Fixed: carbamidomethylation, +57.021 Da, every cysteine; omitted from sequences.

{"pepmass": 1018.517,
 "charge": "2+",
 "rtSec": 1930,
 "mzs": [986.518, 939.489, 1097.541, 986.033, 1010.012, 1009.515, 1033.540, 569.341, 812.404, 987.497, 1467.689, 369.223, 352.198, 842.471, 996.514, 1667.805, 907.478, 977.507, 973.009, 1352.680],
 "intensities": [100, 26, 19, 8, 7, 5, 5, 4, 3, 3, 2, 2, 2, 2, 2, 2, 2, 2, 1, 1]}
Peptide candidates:
1. IVAERPGTN(+0.98)STGPAPM(+15.99)APPR (80%)
2. IVAERPGTN(+0.98)STGPAP(+15.99)MAPPR (5%)
The site of the modification is ambiguous.
Protein: Transcription intermediary factor 1-beta (TRIM28, Q13263)
Residues: 408-427
Neutral mass: 2035.019 Da
Labelled peaks (best match): y3-NH3 (352.198), y3 (369.223), b5 (569.341), y16^2 (812.404), b9 (939.489), parent-CH4SO^2 (986.518), parent-H2O^2 (1009.515), parent-H2O^2 13C (1010.012), y11-CH4SO (1033.540), y11 (1097.541), b14 (1352.680), y15 (1467.689), b17 (1667.805)

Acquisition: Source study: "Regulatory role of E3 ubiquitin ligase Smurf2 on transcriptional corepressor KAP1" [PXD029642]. Taxon: Homo sapiens. Conditions of this sample: strain: HEK293T; material: cells; genotype: FLAG-KAP1 overexpression. Protease used: trypsin. Fragmentation by HCD; spectra measured on Q Exactive.